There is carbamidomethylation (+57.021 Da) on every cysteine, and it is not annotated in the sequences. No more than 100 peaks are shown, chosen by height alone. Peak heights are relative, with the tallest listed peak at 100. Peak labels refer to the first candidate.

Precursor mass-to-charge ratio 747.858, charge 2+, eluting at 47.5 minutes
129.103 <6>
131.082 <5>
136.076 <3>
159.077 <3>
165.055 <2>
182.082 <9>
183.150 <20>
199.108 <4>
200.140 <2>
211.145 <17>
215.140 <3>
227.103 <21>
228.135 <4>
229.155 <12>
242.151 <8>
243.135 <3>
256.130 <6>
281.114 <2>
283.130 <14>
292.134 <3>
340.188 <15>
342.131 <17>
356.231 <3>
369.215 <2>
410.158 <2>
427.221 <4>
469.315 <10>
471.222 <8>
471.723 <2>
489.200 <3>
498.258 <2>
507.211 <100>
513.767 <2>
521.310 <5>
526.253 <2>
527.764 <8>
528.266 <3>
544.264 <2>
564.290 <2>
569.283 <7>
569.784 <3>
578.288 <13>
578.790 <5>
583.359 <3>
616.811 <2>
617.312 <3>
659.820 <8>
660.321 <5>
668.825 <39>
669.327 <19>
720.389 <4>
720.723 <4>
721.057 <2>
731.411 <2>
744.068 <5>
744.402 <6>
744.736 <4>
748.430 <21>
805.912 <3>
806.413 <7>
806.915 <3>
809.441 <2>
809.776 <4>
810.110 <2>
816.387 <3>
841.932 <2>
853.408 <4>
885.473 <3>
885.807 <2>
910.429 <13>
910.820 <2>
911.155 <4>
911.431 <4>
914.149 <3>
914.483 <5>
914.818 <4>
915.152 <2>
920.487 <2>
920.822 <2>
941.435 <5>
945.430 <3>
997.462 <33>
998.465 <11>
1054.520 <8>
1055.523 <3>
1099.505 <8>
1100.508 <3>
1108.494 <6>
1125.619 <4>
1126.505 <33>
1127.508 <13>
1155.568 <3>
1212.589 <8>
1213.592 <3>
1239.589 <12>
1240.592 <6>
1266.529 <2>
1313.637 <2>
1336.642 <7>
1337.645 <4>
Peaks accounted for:
ion	m/z
y1 +Y	182.082
y2 +T	283.130
y7	853.408
y8 +G	910.429
y9 +S	997.462
y10 +E	1126.505
y11 +L	1239.589
y12 +P	1336.642
y12 2+	668.825
b2 +SA	159.077
b3 +P	256.130
b4 +L	369.215
b5 +E	498.258
b11	1099.505
b12 +L	1212.589
b13 +T	1313.637
y10-H2O	1108.494
y12-H2O 2+	659.820
a2	131.082
a3	228.135
int(PLE)	340.188
int(PLES)	427.221
imm Y	136.076
y12-H2O 2+ M+1	660.321
y12 2+ M+1	669.327
y8 M+1	911.431
y9 M+1	998.465
b11 M+1	1100.508
y10 M+1	1127.508
b12 M+1	1213.592
y11 M+1	1240.592
y12 M+1	1337.645
First choice: SAPLESGGREDLTY - 0.99
Formula: C63H99N17O25 | Calculated monoisotopic mass: 1493.6998 Da | Share of listed intensity explained: 41% | Cleavages seen: 9 of 13 | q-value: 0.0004 | From protein: Ephrin type-B receptor 4 (EPHB4, P54760) | Position in protein: 344-357 | Order not fixed by the main ion series: S1-A2, G8-D11

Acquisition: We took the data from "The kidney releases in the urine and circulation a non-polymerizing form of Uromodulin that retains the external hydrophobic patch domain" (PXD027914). Derived from Homo sapiens. The sample: method: Orbitrap Fusion Lumos, chymotrypsin digest, EThcD. Protein digestion was performed with chymotrypsin. Which fragmentation method? HCD.